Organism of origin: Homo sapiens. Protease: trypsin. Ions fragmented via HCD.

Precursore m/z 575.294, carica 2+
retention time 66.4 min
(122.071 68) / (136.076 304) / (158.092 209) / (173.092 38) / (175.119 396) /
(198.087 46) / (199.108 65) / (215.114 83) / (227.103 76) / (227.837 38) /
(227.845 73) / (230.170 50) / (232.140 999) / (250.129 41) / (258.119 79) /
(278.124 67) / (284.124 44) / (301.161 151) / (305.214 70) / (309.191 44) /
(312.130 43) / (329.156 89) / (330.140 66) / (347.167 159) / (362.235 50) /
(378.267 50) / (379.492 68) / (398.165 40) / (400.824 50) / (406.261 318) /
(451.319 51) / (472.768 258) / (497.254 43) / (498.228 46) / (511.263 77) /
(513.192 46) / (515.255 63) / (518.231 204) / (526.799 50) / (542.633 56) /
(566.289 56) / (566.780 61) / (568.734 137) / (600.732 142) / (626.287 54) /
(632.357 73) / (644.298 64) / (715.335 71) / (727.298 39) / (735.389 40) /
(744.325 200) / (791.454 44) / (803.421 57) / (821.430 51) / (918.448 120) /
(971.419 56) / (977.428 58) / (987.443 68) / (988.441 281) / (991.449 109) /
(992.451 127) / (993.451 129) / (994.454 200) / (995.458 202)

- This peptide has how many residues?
  It has 8 residues.

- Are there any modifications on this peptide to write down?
  Yes, this peptide carries a TMTpro tag on the N-terminus and deamidation on N6.

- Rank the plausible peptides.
  [TMTpro]-TPEGNN[Deamidated]GR
Posterior probability: 0.99
Competing matches: none in contention

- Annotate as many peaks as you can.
  158.092 (y1-17), 175.119 (y1), 199.108 (internal PE-28), 215.114 (y2-17), 227.103 (internal PE), 232.140 (y2), 284.124 (internal PEG), 305.214 (tag ion), 329.156 (y3-18), 330.140 (y3-17), 347.167 (y3), 378.267 (a1), 398.165 (internal PEGN), 406.261 (b1), 513.192 (internal PEGNN[Deamidated]), 518.231 (y5), 566.289 (prec-18(2+)), 566.780 (prec-17(2+)), 632.357 (b3), 727.298 (y7-17), 744.325 (y7), 803.421 (b5), 918.448 (b6)

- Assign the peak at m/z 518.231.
  mz=518.231; ion=y5; description=the last 5 residues (GNNGR), charge 1+